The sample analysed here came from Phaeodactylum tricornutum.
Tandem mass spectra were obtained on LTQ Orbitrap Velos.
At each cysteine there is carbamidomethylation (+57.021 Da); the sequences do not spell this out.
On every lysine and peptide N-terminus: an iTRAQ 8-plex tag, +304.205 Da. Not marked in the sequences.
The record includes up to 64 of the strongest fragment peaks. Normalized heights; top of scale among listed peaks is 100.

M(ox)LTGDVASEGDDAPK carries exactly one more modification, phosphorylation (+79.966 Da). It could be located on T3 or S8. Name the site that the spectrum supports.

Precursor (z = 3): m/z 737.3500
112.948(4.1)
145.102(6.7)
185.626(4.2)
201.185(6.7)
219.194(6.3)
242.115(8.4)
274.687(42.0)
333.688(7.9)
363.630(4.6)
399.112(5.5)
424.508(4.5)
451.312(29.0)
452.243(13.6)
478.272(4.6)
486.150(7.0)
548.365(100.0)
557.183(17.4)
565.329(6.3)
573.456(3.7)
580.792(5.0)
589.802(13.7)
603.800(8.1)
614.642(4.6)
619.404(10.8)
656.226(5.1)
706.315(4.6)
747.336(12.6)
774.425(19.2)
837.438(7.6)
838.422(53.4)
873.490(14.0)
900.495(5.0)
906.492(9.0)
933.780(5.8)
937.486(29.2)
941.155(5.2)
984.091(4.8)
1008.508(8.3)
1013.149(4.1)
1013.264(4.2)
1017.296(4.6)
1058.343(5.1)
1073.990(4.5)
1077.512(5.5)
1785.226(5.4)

The residue carrying it is S8: M(ox)LTGDVAS(ph)EGDDAPK. With the modification on S8 there is a fit to b5 at 838.422, b6 at 937.486 and b7 at 1008.508; with it on T3 there is not.

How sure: 0.99
Assigned peaks: {"274.69": "y2^2", "451.31": "y1", "452.24": "b1", "548.37": "y2", "565.33": "b2", "619.40": "y3", "774.43": "b5-CH4SO", "838.42": "b5", "873.49": "b6-CH4SO", "937.49": "b6", "1008.51": "b7"}